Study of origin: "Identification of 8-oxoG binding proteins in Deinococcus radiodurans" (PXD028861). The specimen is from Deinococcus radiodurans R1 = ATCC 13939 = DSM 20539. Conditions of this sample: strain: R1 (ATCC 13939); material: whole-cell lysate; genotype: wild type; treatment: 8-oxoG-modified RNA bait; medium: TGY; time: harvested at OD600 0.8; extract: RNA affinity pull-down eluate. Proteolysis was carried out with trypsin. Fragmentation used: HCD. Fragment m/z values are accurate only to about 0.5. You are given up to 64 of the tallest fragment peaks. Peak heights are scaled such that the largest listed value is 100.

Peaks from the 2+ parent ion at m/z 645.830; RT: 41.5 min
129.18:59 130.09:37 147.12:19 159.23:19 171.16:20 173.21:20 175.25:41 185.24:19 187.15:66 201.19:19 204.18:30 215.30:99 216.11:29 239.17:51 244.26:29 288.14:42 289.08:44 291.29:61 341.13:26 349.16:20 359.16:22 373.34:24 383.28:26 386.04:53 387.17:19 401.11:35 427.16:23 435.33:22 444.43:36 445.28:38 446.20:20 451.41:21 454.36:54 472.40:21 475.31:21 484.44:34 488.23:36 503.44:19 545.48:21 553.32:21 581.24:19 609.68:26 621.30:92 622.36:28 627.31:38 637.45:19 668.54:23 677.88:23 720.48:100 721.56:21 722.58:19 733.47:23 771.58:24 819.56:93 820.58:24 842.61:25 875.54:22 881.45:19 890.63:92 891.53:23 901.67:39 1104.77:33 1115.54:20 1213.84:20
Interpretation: GETLAVVGESGSGK
Assignment confidence: very high, 99%
PTMs: none
Chemical formula: C53H91N15O22
Bond coverage: 10 of 13
Order not shown by the fragments: G1-E2, G8-E9, S10-G11
Annotated peaks: 720.48 (y8), 819.56 (y9), 621.30 (y7), 890.63 (y10), 187.15 (b2), 291.29 (y3), 129.18 (y1-H2O), 454.36 (b5-H2O), 288.14 (b3), 401.11 (b4), 1104.77 (y12), 204.18 (y2), 622.36 (y7 M+1), 383.28 (b4-H2O), 820.58 (y9 M+1), 373.34 (a4), 891.53 (y10 M+1), 435.33 (y5), 721.56 (y8 M+1), 553.32 (b6-H2O), 472.40 (b5), 159.23 (a2), 147.12 (y1)